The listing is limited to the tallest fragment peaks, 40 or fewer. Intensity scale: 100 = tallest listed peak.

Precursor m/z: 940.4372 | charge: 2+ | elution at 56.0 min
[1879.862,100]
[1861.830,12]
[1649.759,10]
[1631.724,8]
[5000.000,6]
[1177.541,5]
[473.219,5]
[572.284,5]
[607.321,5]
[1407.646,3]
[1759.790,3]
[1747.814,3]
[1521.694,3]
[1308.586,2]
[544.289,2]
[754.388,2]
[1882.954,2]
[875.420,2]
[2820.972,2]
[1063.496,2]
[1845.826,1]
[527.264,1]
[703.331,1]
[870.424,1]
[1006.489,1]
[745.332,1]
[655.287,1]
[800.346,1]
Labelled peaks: 1879.86 -> precursor; 1649.76 -> y14; 1631.72 -> y14-H2O; 1177.54 -> y10; 473.22 -> b4; 572.28 -> b5; 607.32 -> y5; 1407.65 -> y12; 1521.69 -> y13; 1308.59 -> y11; 544.29 -> a5; 754.39 -> y6; 1063.50 -> y9; 703.33 -> b6; 1006.49 -> y8; 800.35 -> b7-NH3
Proposed peptides:
#1 MVQNVMNGHDFFEGVR 99%
Mods: none; Formula: C81H122N24O24S2; Calculated mass: 1878.8505 Da; Matched intensity: 81%; Observed mass: 1878.860 Da; Order not fixed by the main ion series: M1-V2, H9-D10, F12-R16

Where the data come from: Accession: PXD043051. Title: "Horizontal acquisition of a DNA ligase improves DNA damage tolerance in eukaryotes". The sample originates from Adineta vaga. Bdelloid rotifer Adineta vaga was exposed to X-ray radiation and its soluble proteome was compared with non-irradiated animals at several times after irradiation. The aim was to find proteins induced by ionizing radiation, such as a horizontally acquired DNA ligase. Experimental condition: material: whole animal soluble protein extract. The digestion used trypsin. What were the spectra measured on? timsTOF Pro.